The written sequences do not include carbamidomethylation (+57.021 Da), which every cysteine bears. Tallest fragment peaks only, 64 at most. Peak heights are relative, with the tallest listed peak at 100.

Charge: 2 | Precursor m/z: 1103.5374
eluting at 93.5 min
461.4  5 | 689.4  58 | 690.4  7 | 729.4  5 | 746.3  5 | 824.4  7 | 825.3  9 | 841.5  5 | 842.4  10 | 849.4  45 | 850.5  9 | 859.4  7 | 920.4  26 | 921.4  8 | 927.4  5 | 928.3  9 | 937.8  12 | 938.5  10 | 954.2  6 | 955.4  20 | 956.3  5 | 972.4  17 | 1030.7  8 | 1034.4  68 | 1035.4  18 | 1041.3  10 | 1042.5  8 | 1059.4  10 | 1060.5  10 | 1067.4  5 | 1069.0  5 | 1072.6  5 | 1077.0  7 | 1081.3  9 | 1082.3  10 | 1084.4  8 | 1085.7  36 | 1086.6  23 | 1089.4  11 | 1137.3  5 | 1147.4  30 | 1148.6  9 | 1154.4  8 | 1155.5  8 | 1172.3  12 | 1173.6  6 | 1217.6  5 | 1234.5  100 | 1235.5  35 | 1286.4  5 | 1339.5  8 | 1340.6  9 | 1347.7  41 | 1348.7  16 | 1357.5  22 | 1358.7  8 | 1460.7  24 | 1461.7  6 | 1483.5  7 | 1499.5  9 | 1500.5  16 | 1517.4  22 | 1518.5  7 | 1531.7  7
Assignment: LNDMSNALLSLNACPMSQVK
Assignment confidence: very high
Matched intensity: 76%
Cleavages seen: 10 of 19
Protein match: Protein BCH1 (BCH1, Q05029)
Residues: 397-416
Species: Saccharomyces cerevisiae
Ion assignments:
461.4  5 y4 | 689.4  58 y6 | 690.4  7 y6 iso1 | 729.4  5 b7-NH3 | 746.3  5 b7 | 824.4  7 ? | 825.3  9 ? | 841.5  5 b8-H2O | 842.4  10 b8-NH3 | 849.4  45 y7 | 850.5  9 y7 iso1 | 859.4  7 b8 | 920.4  26 y8 | 921.4  8 y8 iso1 | 927.4  5 ? | 928.3  9 ? | 937.8  12 ? | 938.5  10 ? | 954.2  6 ? | 955.4  20 b9-NH3 | 956.3  5 b9-NH3 iso1 | 972.4  17 b9 | 1030.7  8 ? | 1034.4  68 y9 | 1035.4  18 y9 iso1 | 1041.3  10 b10-H2O | 1042.5  8 ? | 1059.4  10 b10 | 1060.5  10 ? | 1067.4  5 ? | 1069.0  5 ? | 1072.6  5 ? | 1077.0  7 ? | 1081.3  9 ? | 1082.3  10 ? | 1084.4  8 ? | 1085.7  36 ? | 1086.6  23 ? | 1089.4  11 ? | 1137.3  5 ? | 1147.4  30 y10 | 1148.6  9 y10 iso1 | 1154.4  8 b11-H2O | 1155.5  8 ? | 1172.3  12 b11 | 1173.6  6 ? | 1217.6  5 y11-NH3 | 1234.5  100 y11 | 1235.5  35 y11 iso1 | 1286.4  5 b12 | 1339.5  8 b13-H2O | 1340.6  9 b13-NH3 | 1347.7  41 y12 | 1348.7  16 y12 iso1 | 1357.5  22 b13 | 1358.7  8 b13 iso1 | 1460.7  24 y13 | 1461.7  6 y13 iso1 | 1483.5  7 ? | 1499.5  9 b14-H2O | 1500.5  16 b14-NH3 | 1517.4  22 b14 | 1518.5  7 b14 iso1 | 1531.7  7 y14

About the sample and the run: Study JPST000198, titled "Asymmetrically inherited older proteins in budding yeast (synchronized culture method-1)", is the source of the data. The material is from Saccharomyces cerevisiae. Conditions of this sample: material: daughter cells; treatment: alpha-factor synchronization; time: one cell cycle after G1 release; fraction: fraction 11. Digestion enzyme: trypsin. Run on LTQ Orbitrap. Fragment tolerance: 0.5 m/z.